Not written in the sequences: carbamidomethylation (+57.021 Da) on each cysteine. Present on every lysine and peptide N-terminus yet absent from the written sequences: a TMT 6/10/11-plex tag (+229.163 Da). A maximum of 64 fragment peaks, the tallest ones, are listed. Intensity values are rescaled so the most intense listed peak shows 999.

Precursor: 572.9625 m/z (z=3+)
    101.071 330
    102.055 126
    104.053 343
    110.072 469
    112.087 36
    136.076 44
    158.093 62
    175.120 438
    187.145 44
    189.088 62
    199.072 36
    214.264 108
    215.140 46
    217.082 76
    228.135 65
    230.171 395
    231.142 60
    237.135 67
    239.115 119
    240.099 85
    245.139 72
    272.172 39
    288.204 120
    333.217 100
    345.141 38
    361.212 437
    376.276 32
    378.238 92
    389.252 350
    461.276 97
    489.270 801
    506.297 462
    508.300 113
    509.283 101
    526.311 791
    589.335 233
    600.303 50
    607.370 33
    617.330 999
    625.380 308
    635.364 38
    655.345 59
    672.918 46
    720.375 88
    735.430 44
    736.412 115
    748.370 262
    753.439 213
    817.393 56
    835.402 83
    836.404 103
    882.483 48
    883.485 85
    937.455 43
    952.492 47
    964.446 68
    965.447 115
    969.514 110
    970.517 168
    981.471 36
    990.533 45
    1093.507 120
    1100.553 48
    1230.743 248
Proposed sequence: MQQMSEQVHTLR
How sure: very high
Molecular formula: C68[13C]4H122N21[15N]O22S2; Theoretical neutral mass: 1715.8650 Da; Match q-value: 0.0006; Protein: Golgin subfamily A member 2 (GOLGA2, Q08379); Location: 411-422; Taxon: Homo sapiens; Neutral mass: 1715.866 Da; Order taken from the database: none
Annotated peaks:
y1 +R	175.120
y2 +L	288.204
y3 +T	389.252
y4 +H	526.311
y5 +V	625.380
y6 +Q	753.439
y7 +E	882.483
y8 +S	969.514
y9 +M	1100.553
b1 +M	361.212
b2 +Q	489.270
b3 +Q	617.330
b4 +M	748.370
b5 +S	835.402
b6 +E	964.446
y1-NH3	158.093
y4-H2O	508.300
y4-NH3	509.283
y5-H2O	607.370
y6-H2O	735.430
y6-NH3	736.412
y8-NH3	952.492
b3-NH3	600.303
b5-H2O	817.393
a1	333.217
a2	461.276
a3	589.335
a4	720.375
internal-TL-CO	187.145
internal-SE-CO	189.088
internal-SE-H2O	199.072
internal-TL	215.140
internal-SE	217.082
internal-QV	228.135
internal-VH	237.135
internal-HT	239.115
internal-SEQ	345.141
imm(Q)	101.071
imm(E)	102.055
imm(M)	104.053
imm(H)	110.072
imm(R-NH3)	112.087
tag ion	230.171

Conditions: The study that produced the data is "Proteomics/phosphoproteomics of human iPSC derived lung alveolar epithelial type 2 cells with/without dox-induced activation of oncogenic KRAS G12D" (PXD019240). The biological source of the sample is Homo sapiens. Peptides were generated by digestion with trypsin. Acquisition was done on Q Exactive HF-X. Fragment peaks have been charge-reduced to 1+ wherever their charge could be determined.